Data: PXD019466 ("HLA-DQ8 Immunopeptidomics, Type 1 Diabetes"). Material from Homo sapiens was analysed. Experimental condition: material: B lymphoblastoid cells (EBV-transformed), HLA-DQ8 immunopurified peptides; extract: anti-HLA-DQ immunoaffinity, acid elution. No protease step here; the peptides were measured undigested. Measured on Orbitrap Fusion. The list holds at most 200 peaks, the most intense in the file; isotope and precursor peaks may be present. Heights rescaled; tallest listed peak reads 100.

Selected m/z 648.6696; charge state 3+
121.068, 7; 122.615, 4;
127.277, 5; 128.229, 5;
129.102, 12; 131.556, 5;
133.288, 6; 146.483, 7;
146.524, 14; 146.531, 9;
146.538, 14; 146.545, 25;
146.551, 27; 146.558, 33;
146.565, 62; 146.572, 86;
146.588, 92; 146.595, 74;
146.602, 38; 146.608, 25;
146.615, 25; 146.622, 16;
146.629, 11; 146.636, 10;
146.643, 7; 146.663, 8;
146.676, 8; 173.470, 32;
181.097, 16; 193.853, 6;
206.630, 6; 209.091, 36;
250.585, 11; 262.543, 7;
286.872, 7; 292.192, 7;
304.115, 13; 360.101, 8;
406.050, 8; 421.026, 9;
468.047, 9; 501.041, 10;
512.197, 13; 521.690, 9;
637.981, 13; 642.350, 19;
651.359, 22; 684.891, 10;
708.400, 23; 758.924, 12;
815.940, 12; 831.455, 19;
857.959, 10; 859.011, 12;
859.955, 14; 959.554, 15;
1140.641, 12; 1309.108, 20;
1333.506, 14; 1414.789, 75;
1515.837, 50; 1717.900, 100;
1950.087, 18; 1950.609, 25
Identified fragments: y7 = 831.455, y8 +K = 959.554, y11++ +ENV = 651.359, y12 +I = 1414.789, y13 +T = 1515.837, y14++ +D = 815.940, y15 +S = 1717.900, y11-H2O++ = 642.350, b2-H2O = 209.091, b5-H2O = 512.197, SDT internal = 304.115
Potential peptides:
1. EPSDTIENVKAKIQDKE	90%
Modified residues: none
Molecular formula: C82H138N22O32
Calculated monoisotopic mass: 1942.9848 Da
Bonds covered: 7 of 16
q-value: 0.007
Neutral mass: 1942.987 Da
Stretches of unproven order: E1-P2, E7-V9, A11-E17